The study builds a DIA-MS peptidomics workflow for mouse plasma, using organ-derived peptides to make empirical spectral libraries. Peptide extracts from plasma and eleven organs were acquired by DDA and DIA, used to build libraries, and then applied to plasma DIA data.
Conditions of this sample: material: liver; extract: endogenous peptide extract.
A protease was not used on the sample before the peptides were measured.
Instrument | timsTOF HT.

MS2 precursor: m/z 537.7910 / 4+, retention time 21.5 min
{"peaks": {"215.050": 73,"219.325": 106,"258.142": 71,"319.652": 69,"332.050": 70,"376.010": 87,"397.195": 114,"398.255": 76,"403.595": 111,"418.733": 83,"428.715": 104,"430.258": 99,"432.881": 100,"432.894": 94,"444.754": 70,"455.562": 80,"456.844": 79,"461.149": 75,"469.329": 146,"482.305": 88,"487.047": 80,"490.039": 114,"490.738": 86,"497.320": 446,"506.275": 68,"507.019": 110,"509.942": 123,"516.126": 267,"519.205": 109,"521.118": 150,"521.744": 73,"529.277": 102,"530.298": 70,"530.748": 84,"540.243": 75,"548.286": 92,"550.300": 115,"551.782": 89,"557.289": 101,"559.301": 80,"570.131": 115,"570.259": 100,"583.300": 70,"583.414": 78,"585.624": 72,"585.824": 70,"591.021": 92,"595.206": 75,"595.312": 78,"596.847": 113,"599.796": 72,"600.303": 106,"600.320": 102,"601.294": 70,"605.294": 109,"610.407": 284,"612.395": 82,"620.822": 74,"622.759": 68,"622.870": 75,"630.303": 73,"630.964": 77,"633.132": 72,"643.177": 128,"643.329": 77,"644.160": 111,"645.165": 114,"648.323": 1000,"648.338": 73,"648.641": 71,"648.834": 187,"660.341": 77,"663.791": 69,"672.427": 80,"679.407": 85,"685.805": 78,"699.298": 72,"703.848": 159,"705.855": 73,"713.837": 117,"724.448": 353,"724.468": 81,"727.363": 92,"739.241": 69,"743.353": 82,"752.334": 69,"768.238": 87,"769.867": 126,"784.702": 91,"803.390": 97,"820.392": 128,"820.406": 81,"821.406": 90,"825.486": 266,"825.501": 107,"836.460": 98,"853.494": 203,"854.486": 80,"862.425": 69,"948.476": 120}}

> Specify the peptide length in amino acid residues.
19 residues.

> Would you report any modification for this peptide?
No, there is none to report.

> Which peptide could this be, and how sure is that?
AVRAVINEPSYKENAMRLS
How sure: 99%

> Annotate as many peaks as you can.
398.255 = b4 | 418.733 = b8-17^2 | 497.320 = b5 | 506.275 = y4 | 548.286 = b15^3 | 559.301 = y5-18 | 599.796 = y10^2 | 600.303 = y10^2+i | 605.294 = internal PSYKE | 610.407 = b6 | 648.323 = y11^2 | 703.848 = y12-18^2 | 724.448 = b7 | 769.867 = y13^2 | 820.392 = y7 | 836.460 = b8-17 | 853.494 = b8 | 948.476 = y8

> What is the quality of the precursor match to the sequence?
Referenced to the computed m/z of 537.7862, the error is +8.9 ppm.

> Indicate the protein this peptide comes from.
UDP-glucuronosyltransferase 2A3 (Ugt2a3, Q8BWQ1), residues 428 to 446.

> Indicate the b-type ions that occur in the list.
b4, b5, b6, b7, b8 and b15.